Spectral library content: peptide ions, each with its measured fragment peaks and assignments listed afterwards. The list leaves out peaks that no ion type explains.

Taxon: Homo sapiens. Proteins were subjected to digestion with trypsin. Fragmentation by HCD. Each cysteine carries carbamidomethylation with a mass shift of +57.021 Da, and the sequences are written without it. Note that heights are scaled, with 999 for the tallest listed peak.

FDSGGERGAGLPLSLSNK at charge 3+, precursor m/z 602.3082
120.081(999) [F immonium]
771.913(433) [y16++]
758.439(251) [y7]
129.102(241) [y1-H2O]
235.108(224) [a2]
829.426(220) [y17++]
263.102(202) [b2]
379.724(165) [y7++]
147.113(148) [y1]
548.303(147) [y5]
173.128(129) [int LS-CO]
934.393(98) [b10]
183.148(98) [int LP-CO]
661.385(90) [y6]
728.402(88) [y15++]
348.186(86) [y3]
201.123(67) [int LS]
261.155(60) [y2]
130.086(55) [y1-NH3]
461.269(53) [y4]
211.144(51) [int LP]
820.416(48) [y17-H2O++]
244.130(35) [y2-NH3]
102.055(32) [E immonium]
298.177(30) [int PLS]
370.722(29) [y7-H2O++]
How sure: near certain